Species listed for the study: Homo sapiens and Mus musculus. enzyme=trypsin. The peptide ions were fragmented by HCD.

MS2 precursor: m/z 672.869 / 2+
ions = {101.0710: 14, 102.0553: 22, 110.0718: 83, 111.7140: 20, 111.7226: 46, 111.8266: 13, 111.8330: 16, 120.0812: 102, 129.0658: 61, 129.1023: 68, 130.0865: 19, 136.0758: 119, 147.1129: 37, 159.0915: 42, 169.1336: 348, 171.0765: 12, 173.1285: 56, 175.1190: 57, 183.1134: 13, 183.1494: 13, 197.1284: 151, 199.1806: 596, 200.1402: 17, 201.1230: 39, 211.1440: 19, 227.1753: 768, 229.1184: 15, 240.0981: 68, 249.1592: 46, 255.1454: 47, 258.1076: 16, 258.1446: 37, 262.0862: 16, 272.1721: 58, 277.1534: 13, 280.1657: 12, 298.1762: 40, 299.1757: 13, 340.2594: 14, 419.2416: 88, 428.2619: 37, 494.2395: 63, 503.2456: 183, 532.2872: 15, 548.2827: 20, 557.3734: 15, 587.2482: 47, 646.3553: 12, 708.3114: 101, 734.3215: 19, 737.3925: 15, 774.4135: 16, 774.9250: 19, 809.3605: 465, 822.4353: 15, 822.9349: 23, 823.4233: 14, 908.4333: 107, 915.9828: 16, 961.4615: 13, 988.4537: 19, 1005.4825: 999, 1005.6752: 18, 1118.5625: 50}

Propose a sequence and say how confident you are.
LLIPVTC(cam)EFPR (prob. 0.99)

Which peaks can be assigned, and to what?
- imm(E), 102.0553
- imm(F), 120.0812
- int. PV-CO, 169.1336
- int. VT-CO, 173.1285
- y1, 175.1190
- int. VT-H2O, 183.1134
- int. IP-CO, 183.1494
- int. PV, 197.1284
- a2, 199.1806
- int. VT, 201.1230
- int. IP, 211.1440
- b2, 227.1753
- y2-NH3, 255.1454
- int. TC(cam), 262.0862
- y2, 272.1721
- int. PVT-H2O, 280.1657
- int. PVT, 298.1762
- b3, 340.2594
- y3, 419.2416
- y8-H2O 2+, 494.2395
- y8 2+, 503.2456
- y4, 548.2827
- int. PVTC(cam)E, 587.2482
- y5, 708.3114
- int. PVTC(cam)EF, 734.3215
- y6, 809.3605
- y7, 908.4333
- y8-NH3, 988.4537
- y8, 1005.4825
- y9, 1118.5625

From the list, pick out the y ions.
y1, y2, y3, y4, y5, y6, y7, y8 and y9.